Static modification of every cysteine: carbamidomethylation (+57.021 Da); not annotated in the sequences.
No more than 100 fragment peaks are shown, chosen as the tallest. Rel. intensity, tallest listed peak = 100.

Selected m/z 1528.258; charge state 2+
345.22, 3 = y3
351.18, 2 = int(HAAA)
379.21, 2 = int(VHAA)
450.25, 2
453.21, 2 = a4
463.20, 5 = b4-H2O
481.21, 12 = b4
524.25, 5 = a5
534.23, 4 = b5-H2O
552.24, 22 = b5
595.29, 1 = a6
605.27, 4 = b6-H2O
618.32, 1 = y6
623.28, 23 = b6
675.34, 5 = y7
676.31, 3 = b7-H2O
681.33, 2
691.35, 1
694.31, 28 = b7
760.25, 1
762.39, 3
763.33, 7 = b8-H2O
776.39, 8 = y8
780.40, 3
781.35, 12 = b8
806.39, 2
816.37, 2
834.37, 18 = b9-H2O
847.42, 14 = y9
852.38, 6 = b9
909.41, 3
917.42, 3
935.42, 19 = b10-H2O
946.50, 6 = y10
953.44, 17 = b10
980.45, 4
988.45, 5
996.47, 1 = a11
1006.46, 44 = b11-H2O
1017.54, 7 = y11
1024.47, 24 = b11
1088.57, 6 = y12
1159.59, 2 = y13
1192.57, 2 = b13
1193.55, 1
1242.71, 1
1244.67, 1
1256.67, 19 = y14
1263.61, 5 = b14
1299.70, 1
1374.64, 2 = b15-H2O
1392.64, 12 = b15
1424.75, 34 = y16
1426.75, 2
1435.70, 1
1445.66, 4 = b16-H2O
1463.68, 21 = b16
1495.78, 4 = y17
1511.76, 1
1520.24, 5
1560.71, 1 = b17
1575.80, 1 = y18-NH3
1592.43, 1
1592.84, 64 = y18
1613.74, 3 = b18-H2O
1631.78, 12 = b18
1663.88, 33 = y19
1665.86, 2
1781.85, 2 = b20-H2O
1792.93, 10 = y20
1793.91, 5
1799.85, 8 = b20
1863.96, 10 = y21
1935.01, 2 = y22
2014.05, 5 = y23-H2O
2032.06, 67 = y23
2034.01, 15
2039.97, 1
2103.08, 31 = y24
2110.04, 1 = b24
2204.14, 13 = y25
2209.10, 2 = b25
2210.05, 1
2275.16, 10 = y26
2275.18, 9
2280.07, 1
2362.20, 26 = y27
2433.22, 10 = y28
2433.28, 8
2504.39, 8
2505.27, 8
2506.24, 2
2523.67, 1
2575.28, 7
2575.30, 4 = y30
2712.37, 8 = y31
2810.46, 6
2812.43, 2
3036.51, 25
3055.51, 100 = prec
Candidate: EDVHAAASATAPAAEAPAPAPAAAVATGGSEAVR, 0.99
Modified residues: none; Elemental formula: C129H207N39O47; Intensity explained: 85%; From protein: Dihydrolipoamide acetyltransferase component of pyruvate dehydrogenase complex (pdhC, A0ABY3Z3B4); Residues: 211-244; Observed mass: 3054.501 Da; Order not fixed by the main ion series: E1-V3, P19-A20, G29-E31, A32-R34

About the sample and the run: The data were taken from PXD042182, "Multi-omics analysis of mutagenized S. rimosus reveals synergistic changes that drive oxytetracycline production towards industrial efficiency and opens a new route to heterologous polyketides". The biological material was derived from Streptomyces rimosus subsp. rimosus. Recorded for this sample: material: cells. Cleaved with trypsin. Recorded on Q Exactive HF. Multiply charged fragments may be listed at their singly charged m/z, since the data were charge-deconvoluted.